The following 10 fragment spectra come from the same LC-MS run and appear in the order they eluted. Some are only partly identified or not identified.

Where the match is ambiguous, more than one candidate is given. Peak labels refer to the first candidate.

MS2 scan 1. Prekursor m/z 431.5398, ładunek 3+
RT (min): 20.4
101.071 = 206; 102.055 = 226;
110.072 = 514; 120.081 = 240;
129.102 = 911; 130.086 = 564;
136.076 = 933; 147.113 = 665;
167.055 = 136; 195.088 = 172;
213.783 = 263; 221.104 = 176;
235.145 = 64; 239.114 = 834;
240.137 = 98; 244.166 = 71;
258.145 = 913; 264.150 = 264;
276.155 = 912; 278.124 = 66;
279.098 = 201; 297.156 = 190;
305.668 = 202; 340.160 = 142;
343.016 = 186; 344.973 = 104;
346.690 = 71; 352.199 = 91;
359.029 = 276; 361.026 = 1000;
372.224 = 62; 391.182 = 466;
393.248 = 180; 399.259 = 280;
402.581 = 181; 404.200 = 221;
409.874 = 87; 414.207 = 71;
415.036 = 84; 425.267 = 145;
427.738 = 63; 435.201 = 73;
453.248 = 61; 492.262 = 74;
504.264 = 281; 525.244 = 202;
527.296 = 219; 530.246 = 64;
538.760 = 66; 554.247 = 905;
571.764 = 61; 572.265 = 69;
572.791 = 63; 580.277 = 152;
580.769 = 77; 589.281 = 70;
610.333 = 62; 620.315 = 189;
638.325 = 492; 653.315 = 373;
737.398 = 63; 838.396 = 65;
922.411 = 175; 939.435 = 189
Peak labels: no ion series assigned
Assignment: no confident match
A peptide near this m/z would explain some peaks: ITHTGQVYDEK (3+, m/z 430.88): y1 147.113, y2 276.155, b3 352.199, y3 391.182, b4 453.248, y4 554.247, b6 638.325, y5 653.315, b7 737.398, y7 838.396, y8 939.435

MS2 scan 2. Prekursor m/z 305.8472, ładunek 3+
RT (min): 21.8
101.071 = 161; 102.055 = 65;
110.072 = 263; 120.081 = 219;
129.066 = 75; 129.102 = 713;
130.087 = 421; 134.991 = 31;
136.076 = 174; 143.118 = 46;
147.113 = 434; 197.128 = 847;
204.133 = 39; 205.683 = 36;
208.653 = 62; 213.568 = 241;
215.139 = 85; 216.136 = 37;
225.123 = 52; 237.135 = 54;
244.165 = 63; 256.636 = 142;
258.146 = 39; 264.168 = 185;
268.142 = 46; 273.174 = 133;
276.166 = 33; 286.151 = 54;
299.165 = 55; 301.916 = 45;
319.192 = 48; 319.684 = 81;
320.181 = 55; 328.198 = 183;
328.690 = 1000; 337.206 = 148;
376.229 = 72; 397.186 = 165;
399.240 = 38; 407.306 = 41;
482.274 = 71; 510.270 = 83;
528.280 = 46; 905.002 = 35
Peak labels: no ion series assigned
Assignment: no reliable match

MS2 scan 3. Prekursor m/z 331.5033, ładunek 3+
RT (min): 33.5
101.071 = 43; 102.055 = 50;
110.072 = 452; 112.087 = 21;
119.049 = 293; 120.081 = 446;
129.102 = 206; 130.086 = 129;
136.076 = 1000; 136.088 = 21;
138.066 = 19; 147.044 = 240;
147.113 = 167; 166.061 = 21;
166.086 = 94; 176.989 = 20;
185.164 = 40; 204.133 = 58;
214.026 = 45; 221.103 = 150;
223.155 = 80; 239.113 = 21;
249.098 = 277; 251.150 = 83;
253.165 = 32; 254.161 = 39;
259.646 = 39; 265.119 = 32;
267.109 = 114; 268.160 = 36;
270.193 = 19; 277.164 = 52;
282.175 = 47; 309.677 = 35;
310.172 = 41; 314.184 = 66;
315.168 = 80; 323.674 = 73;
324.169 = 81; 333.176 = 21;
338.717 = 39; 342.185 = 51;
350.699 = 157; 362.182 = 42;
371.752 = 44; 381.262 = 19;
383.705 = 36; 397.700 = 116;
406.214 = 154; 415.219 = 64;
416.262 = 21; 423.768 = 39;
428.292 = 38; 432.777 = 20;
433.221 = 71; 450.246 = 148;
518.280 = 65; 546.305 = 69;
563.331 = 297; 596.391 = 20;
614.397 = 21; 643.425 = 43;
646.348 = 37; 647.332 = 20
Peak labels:
101.071 → imm. Q
102.055 → imm. E
110.072 → imm. H
112.087 → imm. R-NH3
120.081 → imm. F
136.076 → imm. Y
239.113 → int(EH-CO)
249.098 → int(EH-H2O)
265.119 → a2
267.109 → int(EH)
342.185 → y5-NH3++
350.699 → y5++
406.214 → y6-H2O++
415.219 → y6++
416.262 → y3
546.305 → y4-NH3
563.331 → y4
Assignment: YEHFLQR (low)

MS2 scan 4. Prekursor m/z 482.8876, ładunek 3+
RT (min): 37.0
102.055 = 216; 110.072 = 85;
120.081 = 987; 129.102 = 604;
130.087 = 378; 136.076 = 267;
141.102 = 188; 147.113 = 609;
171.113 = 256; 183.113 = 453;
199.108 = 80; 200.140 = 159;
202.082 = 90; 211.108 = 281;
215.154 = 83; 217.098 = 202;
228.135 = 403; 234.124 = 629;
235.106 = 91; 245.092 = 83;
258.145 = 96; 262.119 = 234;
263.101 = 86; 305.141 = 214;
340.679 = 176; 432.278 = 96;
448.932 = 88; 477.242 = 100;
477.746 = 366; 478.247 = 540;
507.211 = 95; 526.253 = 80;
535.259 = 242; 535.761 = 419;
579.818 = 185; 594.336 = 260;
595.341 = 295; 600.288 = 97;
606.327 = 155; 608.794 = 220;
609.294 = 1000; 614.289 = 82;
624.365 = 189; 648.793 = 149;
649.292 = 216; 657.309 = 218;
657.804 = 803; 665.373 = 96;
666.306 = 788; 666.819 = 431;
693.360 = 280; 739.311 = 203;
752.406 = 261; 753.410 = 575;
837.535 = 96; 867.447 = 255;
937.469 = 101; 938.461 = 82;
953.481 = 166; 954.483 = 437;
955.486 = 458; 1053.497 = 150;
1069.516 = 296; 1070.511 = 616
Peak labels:
102.055 → a1
110.072 → imm. H
129.102 → y1-H2O
130.087 → y1-NH3
147.113 → y1
305.141 → b5++
507.211 → b9++
739.311 → y7
Assignment: (+42.01)-SRHEGVSCDACLK (low)
Another precursor seems to contribute: INFDSNSAYRQK (3+, m/z 481.57): b2 228.135, y4 594.336, y5 665.373, y6 752.406, y8 953.481

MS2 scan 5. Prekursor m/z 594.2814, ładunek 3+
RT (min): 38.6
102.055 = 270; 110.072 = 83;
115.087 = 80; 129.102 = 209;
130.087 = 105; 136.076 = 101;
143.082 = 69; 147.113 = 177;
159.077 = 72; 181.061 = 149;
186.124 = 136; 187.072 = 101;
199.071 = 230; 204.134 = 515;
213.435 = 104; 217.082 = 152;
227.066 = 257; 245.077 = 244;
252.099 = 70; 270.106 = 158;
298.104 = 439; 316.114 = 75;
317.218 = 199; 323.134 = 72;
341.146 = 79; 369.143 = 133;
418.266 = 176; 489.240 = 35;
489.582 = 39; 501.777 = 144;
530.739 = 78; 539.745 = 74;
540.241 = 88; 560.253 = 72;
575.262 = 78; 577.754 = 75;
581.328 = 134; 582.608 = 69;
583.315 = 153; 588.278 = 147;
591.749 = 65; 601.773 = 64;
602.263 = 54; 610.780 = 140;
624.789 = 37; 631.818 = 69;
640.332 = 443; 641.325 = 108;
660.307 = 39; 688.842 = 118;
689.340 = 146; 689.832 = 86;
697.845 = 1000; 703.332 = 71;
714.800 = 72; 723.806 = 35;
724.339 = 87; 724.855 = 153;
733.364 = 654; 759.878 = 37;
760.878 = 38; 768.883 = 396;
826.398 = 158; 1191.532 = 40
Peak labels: no ion series assigned
Assignment: unidentified

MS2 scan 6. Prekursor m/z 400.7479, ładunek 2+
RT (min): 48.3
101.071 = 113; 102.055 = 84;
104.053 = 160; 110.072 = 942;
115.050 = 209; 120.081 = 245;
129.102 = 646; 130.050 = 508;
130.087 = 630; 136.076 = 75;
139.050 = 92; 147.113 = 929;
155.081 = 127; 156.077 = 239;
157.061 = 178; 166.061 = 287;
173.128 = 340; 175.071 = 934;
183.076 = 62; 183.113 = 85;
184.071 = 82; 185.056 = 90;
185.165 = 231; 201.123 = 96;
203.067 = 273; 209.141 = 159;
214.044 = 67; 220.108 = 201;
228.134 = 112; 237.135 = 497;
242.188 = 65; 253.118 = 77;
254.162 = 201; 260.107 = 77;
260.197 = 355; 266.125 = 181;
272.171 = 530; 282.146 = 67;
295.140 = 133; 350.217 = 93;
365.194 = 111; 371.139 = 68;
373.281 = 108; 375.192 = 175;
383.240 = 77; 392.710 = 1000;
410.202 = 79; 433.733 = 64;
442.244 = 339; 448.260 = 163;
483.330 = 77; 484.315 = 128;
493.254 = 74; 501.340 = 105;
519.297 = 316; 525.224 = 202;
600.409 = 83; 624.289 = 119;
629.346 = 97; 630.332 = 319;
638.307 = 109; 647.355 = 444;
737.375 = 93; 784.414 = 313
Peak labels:
101.071 → imm. Q
102.055 → a1
129.102 → y1-H2O
130.087 → y1-NH3
147.113 → y1
183.076 → b2-H2O
242.188 → y2-H2O
260.197 → y2
282.146 → b3-H2O
373.281 → y3
410.202 → b4-H2O
483.330 → y4-H2O
484.315 → y4-NH3
501.340 → y4
600.409 → y5
Assignment: EAVQLLK (high)
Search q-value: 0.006 | Order not shown by the fragments: E1-A2

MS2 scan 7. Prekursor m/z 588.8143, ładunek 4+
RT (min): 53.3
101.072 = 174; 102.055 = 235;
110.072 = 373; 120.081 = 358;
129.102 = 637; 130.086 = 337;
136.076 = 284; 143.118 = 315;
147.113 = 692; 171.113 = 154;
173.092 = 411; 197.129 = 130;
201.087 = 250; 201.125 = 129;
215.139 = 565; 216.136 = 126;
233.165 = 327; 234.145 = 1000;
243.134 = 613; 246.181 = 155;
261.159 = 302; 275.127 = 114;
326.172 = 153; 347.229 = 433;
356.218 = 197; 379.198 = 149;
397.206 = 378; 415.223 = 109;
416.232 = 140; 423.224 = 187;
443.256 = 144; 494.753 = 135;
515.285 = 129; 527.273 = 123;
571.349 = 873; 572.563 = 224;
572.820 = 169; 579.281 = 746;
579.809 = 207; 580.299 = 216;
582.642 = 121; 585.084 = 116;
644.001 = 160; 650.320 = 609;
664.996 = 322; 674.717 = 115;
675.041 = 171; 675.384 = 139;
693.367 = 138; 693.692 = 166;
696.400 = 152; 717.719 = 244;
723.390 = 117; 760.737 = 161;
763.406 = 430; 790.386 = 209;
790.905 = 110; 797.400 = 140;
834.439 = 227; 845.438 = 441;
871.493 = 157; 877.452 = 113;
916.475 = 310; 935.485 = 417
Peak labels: no ion series assigned
Assignment: no reliable match

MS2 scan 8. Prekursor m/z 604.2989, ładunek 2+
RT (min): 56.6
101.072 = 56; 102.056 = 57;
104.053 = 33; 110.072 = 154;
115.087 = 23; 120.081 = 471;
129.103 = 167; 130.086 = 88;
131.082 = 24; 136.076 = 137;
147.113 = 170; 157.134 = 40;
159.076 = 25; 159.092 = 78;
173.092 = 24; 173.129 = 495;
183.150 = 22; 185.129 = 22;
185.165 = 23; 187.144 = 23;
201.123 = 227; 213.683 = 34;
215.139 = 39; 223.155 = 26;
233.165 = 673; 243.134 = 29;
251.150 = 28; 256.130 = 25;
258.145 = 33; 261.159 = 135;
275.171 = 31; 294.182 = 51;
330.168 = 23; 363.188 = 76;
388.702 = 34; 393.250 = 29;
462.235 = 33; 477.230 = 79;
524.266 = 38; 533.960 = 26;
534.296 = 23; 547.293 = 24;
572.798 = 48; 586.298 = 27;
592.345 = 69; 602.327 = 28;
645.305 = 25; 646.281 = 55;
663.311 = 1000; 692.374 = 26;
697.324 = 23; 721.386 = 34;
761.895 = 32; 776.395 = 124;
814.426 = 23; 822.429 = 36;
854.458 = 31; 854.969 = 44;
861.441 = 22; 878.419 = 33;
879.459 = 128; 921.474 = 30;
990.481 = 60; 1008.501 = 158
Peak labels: no ion series assigned
Assignment: none found

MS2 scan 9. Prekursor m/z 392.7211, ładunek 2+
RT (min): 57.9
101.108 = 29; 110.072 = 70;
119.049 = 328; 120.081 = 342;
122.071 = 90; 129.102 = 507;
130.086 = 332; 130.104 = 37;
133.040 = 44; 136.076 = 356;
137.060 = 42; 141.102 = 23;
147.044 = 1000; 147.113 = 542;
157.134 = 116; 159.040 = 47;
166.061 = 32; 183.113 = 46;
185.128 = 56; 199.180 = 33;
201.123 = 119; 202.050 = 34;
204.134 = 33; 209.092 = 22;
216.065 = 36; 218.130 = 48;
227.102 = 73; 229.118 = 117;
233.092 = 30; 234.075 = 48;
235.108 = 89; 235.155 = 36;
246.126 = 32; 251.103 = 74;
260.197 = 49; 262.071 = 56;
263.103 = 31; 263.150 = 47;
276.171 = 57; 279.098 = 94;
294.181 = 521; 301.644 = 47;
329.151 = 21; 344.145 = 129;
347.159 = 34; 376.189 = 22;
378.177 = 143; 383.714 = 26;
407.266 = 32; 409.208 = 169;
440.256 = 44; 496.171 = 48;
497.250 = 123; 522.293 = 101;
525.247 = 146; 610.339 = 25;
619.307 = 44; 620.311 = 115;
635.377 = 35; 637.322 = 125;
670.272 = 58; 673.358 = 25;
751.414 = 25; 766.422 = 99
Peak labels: no ion series assigned
Assignment: no reliable match

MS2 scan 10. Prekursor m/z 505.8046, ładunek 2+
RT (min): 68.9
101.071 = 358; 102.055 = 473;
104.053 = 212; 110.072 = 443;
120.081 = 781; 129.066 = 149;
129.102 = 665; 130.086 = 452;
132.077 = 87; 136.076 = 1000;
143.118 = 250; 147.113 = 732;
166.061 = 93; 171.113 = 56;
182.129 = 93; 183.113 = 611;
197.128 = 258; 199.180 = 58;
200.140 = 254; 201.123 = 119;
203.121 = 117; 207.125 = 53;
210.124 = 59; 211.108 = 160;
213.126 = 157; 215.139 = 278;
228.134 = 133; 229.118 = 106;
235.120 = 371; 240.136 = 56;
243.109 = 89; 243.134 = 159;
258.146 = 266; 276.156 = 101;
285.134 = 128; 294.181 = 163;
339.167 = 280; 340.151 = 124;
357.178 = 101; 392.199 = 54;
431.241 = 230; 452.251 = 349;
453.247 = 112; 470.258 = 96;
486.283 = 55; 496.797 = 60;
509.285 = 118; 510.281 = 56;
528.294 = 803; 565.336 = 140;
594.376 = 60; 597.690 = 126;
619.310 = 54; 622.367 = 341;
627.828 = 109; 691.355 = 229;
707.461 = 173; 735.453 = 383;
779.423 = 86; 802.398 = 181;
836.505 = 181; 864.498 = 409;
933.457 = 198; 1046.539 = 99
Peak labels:
101.071 → imm. Q
102.055 → imm. E
129.102 → y1-H2O
130.086 → y1-NH3
147.113 → y1
197.128 → a2
258.146 → y2-H2O
276.156 → y2
496.797 → precursor-H2O++
509.285 → b4
594.376 → a5
622.367 → b5
707.461 → a6
735.453 → b6
836.505 → a7
864.498 → b7
Assignment: (-17.03)-QLRQLLEK (moderate)
Another precursor seems to contribute: QVEILNQYPHFK (3+, m/z 505.94): b2 228.134, y2 294.181, b3 357.178, y3 431.241, y4 528.294, y5 691.355, y7 933.457, y8 1046.539

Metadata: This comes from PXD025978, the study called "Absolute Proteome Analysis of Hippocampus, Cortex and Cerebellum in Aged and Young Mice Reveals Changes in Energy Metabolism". Sample organism: Mus musculus. Label-free total protein approach proteomics comparing young (1 month) and aged (22 month) mouse brains. Hippocampus, frontal cortex and cerebellum from five animals per age group were analysed to assess age-related changes in energy metabolism and neurotransmission proteins. Conditions of this sample: strain: C57BL/10J; extract: SDS lysate, MED FASP LysC and trypsin digest. enzyme=trypsin. Recorded with HCD fragmentation (instrument: Q Exactive HF).